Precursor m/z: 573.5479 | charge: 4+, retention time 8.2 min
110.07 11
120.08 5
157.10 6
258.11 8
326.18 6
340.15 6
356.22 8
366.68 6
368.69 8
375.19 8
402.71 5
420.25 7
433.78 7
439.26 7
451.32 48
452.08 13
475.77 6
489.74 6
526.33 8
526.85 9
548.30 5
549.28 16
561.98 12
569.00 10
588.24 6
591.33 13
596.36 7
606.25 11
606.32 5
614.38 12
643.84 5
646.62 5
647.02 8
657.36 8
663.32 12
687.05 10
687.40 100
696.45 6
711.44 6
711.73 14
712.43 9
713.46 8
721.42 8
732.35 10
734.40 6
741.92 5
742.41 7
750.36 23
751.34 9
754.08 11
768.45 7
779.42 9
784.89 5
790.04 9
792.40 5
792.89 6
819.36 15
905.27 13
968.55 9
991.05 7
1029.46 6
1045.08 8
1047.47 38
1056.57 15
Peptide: (+304.21)-DENSVELTMAEGPYK(+304.21)
Reliability: 0.99
Modifications: a TMTpro tag on the N-terminus and a TMTpro tag on K15; Monoisotopic mass: 2290.1648 Da; Mass error: -1.0 ppm; Matched intensity: 24%; Bond coverage: 10 of 14; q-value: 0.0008; Taxon: Homo sapiens; Observed mass: 2290.162 Da; Residues whose order the peaks leave open: V5-E6, L7-M9, A10-E11
Explained peaks: 451.32 [y1+] | 614.38 [y2+] | 711.44 [y3+] | 356.22 [y3++] | 768.45 [y4+] | 968.55 [y6+] | 657.36 [y9++] | 420.25 [b1+] | 549.28 [b2+] | 663.32 [b3+] | 750.36 [b4+] | 475.77 [y6-H2O++] | 732.35 [b4-H2O+]

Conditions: Species: Homo sapiens. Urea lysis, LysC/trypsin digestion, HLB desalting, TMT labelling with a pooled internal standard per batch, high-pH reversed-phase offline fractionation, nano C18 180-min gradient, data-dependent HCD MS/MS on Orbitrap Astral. Recorded for this sample: run type: fraction series; material: spinal cord tissue; extract: high-pH reversed-phase peptide fraction; fraction: 55. Digestion of the proteins employed trypsin. For these measurements the instrument was Orbitrap Astral and fragmentation was done by HCD.